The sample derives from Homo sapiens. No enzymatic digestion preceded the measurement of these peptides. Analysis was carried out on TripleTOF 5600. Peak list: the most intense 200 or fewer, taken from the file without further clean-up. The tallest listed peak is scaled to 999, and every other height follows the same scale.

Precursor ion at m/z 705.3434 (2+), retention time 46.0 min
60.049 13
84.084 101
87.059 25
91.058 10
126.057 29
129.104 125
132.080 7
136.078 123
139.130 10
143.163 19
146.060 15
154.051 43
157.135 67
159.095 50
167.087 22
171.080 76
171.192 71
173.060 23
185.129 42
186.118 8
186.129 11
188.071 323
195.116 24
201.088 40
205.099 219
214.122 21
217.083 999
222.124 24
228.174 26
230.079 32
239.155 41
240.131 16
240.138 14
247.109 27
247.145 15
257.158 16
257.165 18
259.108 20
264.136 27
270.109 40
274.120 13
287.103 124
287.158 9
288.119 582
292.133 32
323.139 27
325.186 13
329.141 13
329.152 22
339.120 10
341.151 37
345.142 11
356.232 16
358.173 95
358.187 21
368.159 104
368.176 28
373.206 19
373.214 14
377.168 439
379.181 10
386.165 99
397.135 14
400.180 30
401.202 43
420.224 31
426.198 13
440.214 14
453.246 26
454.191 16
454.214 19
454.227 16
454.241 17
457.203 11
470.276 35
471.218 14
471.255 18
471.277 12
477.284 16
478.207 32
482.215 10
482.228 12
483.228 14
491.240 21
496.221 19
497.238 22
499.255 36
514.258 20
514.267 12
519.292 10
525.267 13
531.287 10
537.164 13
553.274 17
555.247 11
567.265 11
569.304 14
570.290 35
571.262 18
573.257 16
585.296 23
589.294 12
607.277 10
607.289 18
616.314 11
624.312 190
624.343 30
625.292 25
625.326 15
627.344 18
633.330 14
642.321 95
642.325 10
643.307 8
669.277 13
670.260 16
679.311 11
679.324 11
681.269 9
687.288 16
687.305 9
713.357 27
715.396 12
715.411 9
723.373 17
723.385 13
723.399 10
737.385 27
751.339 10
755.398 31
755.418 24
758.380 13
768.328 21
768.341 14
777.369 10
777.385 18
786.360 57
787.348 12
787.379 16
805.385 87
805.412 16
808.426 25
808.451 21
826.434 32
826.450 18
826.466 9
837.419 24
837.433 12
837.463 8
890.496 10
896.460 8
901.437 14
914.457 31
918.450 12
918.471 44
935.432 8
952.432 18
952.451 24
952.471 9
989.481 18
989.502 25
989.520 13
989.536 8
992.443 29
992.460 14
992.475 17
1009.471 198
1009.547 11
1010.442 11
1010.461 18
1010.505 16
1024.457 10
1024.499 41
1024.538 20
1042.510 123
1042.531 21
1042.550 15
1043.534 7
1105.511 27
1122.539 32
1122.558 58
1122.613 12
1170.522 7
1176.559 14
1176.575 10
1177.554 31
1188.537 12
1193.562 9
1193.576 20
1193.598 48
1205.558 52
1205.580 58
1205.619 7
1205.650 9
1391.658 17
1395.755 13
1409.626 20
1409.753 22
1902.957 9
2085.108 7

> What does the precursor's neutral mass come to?
1408.672 Da, found by subtracting 1.00728 from the m/z and multiplying the difference by 2.

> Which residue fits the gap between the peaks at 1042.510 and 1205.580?
The spacing comes out at 163.070. That corresponds to tyrosine (Y), residue mass 163.063.

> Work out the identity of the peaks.
205.099 (y1), 368.159 (y2), 496.221 (y3), 624.312 (y4), 723.385 (y5), 837.419 (y6), 952.451 (y7), 1009.471 (y8), 1122.558 (y9), 1193.598 (y10), 217.083 (b2), 288.119 (b3), 401.202 (b4), 573.257 (b6), 687.288 (b7), 786.360 (b8), 914.457 (b9), 1042.510 (b10), 1205.580 (b11), 478.207 (y3-H2O), 607.289 (y4-NH3), 935.432 (y7-NH3), 992.443 (y8-NH3), 553.274 (y9-NH3++), 1176.575 (y10-NH3), 270.109 (b3-H2O), 440.214 (b5-H2O), 555.247 (b6-H2O), 669.277 (b7-H2O), 670.260 (b7-NH3), 768.341 (b8-H2O), 1024.499 (b10-H2O), 1188.537 (b11-NH3), 373.206 (a4), 157.135 (internal AL-CO), 185.129 (internal AL), 201.088 (internal EA), 230.079 (internal DN), 257.158 (internal KQ), 386.165 (internal GDNV), 400.180 (internal LGDN), 420.224 (internal KQY), 519.292 (internal VKQY), 136.078 (immonium Y)

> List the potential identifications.
  SEALGDNVKQYW	very high